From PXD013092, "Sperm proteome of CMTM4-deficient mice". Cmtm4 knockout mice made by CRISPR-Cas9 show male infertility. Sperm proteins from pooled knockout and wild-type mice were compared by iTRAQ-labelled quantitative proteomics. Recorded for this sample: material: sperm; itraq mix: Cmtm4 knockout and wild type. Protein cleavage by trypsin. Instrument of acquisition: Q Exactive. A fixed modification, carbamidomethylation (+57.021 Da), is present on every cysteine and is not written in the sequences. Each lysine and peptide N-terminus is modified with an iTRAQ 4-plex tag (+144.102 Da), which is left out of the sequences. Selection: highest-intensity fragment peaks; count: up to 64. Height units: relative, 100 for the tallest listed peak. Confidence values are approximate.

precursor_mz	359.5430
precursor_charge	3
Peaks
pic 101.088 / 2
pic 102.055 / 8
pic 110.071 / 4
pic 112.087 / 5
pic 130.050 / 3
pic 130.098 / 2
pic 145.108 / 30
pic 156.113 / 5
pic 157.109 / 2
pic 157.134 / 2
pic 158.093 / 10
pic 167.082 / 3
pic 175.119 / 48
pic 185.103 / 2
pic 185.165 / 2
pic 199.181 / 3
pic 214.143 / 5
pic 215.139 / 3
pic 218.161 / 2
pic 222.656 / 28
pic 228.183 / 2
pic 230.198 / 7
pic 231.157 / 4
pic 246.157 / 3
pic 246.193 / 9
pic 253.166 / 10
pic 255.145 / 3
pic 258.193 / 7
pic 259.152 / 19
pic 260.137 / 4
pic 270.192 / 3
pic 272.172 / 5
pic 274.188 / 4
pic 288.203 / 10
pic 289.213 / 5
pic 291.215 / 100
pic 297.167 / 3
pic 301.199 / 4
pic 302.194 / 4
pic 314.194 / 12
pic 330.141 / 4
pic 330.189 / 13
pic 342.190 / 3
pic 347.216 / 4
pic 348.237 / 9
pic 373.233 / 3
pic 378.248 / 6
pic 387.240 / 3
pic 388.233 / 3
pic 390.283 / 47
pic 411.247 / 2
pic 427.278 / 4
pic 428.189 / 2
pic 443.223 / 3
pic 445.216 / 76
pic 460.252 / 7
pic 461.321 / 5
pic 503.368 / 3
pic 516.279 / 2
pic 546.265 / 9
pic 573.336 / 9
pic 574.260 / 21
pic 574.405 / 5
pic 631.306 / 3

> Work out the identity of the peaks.
y(1) = 291.22 | y(2) = 390.28 | y(3) = 503.37 | b(1) = 259.15 | b(2) = 330.19 | b(3) = 445.22 | b(4) = 574.26 | y(1)-NH3 = 274.19 | b(3)-NH3 = 428.19 | a(1) = 231.16 | a(2) = 302.19 | a(4) = 546.27 | imm(E) = 102.06 | whole tag = 145.11

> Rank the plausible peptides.
NADELVK
ID confidence: secure, 98%
Not ruled out: none found

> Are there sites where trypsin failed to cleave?
None present.

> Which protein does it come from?
T-complex protein 1 subunit alpha (Tcp1, P11983), residues 103 to 109.

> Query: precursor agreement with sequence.
We calculate m/z 359.5445, so the error is -4.2 ppm.

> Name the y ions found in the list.
y1, y2 and y3.